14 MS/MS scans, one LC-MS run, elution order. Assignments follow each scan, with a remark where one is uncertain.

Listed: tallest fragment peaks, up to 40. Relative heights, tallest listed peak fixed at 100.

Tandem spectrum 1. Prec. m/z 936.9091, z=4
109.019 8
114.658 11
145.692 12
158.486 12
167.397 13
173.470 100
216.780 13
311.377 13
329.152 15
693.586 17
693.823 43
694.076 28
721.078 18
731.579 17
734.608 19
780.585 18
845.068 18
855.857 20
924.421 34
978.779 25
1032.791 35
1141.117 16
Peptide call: unknown
Neutral mass: 3743.607 Da

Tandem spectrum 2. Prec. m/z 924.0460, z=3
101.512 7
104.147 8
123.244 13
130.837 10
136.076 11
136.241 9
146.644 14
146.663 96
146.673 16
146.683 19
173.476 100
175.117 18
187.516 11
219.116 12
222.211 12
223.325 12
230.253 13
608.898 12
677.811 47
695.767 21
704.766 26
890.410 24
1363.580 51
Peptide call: not identified
Neutral mass: 2769.116 Da

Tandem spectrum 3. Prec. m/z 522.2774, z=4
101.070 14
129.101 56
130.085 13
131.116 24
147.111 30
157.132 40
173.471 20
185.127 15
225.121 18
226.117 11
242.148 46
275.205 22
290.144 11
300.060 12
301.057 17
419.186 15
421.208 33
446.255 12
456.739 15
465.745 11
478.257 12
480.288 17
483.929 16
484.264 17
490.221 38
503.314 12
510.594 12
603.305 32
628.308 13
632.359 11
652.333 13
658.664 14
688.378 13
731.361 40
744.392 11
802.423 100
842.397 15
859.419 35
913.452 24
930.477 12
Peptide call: no reliable match
Neutral mass: 2085.080 Da

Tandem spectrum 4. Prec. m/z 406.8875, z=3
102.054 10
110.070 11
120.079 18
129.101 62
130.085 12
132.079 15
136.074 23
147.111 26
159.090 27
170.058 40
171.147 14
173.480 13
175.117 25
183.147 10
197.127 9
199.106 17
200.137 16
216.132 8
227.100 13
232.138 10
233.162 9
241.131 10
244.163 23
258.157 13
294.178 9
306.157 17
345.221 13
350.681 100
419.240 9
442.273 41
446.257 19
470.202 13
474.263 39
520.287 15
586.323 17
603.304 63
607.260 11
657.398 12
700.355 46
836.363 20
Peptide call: KQLEAETLMR, probability 55%
Neutral mass: 1217.641 Da
Peaks accounted for: 175.117 y1, 306.157 y2, 419.240 y3, 520.287 y4, 120.079 b2-H2O++, 102.054 immonium E

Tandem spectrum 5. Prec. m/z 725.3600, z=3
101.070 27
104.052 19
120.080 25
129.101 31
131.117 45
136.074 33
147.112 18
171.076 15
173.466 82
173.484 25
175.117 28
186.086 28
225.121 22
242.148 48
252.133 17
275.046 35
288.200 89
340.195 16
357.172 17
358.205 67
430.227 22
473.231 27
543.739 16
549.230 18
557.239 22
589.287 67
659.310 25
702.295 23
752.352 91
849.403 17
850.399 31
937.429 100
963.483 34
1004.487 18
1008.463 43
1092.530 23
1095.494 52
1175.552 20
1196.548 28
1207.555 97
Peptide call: unassigned
Neutral mass: 2173.058 Da

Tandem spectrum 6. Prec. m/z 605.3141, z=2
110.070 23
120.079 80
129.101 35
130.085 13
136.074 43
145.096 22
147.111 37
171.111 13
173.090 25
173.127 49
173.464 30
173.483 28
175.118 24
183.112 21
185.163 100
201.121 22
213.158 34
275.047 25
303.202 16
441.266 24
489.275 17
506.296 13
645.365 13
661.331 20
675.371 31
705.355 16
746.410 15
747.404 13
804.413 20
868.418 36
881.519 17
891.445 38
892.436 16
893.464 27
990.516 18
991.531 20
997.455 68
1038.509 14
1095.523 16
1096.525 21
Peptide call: LVEYC(cam)EIGVK, probability 95%
Share of listed intensity explained: 38%
Protein's organism: Labeo rohita
Neutral mass: 1208.614 Da
Peaks accounted for: 147.111 y1, 303.202 y3, 705.355 y6, 868.418 y7, 997.455 y8, 1096.525 y9, 213.158 b2, 129.101 y1-H2O, 130.085 y1-NH3, 185.163 a2, 136.074 immonium Y

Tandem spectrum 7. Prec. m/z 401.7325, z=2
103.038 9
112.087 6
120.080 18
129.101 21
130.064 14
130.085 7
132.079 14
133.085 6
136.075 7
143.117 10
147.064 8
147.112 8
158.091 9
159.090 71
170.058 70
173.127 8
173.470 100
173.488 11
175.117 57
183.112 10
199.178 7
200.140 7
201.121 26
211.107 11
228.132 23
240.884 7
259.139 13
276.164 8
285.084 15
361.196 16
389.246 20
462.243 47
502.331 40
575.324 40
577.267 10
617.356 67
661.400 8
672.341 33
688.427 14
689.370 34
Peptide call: LGGLWTR, probability 85%
Share of listed intensity explained: 39%
Protein's organism: Labeo rohita
Neutral mass: 801.450 Da
Peaks accounted for: 175.117 y1, 276.164 y2, 462.243 y3, 575.324 y4, 689.370 y6, 228.132 b3, 158.091 y1-NH3, 259.139 y2-NH3, 672.341 y6-NH3, 143.117 a2, 200.140 a3, 112.087 immonium R-NH3, 159.090 immonium W

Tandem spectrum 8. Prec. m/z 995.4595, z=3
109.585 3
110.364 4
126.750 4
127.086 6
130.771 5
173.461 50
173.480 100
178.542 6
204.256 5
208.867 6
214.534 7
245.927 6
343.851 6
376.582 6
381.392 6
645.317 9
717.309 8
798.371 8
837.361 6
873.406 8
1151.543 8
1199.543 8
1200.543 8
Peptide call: unidentified
Neutral mass: 2983.357 Da

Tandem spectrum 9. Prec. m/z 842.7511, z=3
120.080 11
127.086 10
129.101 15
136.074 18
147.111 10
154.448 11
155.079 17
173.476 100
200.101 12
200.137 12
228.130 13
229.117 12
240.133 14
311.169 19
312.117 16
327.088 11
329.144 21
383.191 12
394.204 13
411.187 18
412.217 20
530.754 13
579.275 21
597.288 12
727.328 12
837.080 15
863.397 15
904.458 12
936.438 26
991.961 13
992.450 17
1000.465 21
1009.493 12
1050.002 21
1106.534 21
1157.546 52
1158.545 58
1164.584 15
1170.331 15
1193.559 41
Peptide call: QAEVVQFTETTVSGSSEITDNRK, probability 90%
Share of listed intensity explained: 34%
Protein's organism: Labeo rohita
Neutral mass: 2525.231 Da
Peaks accounted for: 147.111 y1, 1106.534 y10, 1193.559 y11, 597.288 y11++, 936.438 y17++, 1000.465 y18++, 1050.002 y19++, 200.101 b2, 329.144 b3, 129.101 y1-H2O, 991.961 y18-NH3++, 312.117 b3-NH3, 411.187 b4-NH3, 837.080 prec-NH3+++, 120.080 immonium F

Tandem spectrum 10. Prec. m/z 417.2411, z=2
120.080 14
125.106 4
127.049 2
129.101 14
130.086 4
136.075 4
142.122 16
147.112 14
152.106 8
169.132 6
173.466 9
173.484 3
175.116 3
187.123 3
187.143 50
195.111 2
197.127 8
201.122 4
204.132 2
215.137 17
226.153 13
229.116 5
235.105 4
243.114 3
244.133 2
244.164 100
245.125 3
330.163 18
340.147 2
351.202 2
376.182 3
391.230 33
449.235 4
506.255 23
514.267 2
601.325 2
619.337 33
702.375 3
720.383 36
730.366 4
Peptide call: LTIDFPK, probability 98%
Share of listed intensity explained: 83%
Protein's organism: Labeo rohita
Neutral mass: 832.468 Da
Peaks accounted for: 147.112 y1, 244.164 y2, 391.230 y3, 506.255 y4, 619.337 y5, 720.383 y6, 215.137 b2, 129.101 y1-H2O, 130.086 y1-NH3, 226.153 y2-H2O, 601.325 y5-H2O, 702.375 y6-H2O, 197.127 b2-H2O, 187.143 a2, 201.122 int. ID-CO, 229.116 int. ID, 245.125 int. FP, 330.163 int. TID, 376.182 int. IDF, 120.080 immonium F

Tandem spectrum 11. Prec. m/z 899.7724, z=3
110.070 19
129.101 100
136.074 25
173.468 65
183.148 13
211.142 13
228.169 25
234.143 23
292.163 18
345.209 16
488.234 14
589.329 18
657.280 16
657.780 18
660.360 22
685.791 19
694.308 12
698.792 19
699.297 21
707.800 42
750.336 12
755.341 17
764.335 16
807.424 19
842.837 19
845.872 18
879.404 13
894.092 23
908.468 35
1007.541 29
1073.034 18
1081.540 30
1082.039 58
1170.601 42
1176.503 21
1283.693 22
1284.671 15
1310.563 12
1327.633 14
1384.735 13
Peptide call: not identified
Neutral mass: 2696.295 Da

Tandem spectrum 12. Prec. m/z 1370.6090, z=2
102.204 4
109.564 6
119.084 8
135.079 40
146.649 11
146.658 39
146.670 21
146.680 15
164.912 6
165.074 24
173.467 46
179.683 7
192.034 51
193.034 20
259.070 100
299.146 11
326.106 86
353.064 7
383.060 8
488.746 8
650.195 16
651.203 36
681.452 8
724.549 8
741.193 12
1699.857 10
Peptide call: unidentified
Neutral mass: 2739.203 Da

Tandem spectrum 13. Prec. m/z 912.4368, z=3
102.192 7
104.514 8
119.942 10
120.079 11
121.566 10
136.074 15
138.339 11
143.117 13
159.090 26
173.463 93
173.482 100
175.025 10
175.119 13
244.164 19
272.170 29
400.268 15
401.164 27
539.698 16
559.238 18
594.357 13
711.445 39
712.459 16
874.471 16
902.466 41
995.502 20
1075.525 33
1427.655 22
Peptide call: DGLDWC(cam)NAGWLSDGSVQYPITKPR, probability 90%
Share of listed intensity explained: 31%
Protein's organism: Labeo rohita
Neutral mass: 2734.289 Da
Peaks accounted for: 175.119 y1, 272.170 y2, 400.268 y3, 711.445 y6, 902.466 y16++, 401.164 b4, 136.074 immonium Y, 159.090 immonium W

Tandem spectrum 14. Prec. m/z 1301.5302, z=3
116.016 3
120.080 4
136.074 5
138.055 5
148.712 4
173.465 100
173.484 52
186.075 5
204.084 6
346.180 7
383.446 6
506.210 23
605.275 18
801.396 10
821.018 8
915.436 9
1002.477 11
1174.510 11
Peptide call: SAYPGEITSNMFC(cam)AGFMEGGMDSC(cam)QGDSGGPVVC(cam)NGR, probability 60%
Neutral mass: 3901.569 Da
Peaks accounted for: 346.180 y3, 506.210 y4, 605.275 y5, 801.396 y7, 915.436 y9, 1002.477 y10, 1174.510 y12, 120.080 immonium F, 136.074 immonium Y

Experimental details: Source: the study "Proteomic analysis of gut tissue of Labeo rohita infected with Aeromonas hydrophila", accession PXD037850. The sample is from Labeo rohita. Experimental condition: material: intestine tissue; treatment: vehicle (PBS injection); time: 48 hours post infection. Digestion enzyme: trypsin. Which instrument and fragmentation? Orbitrap Fusion and HCD.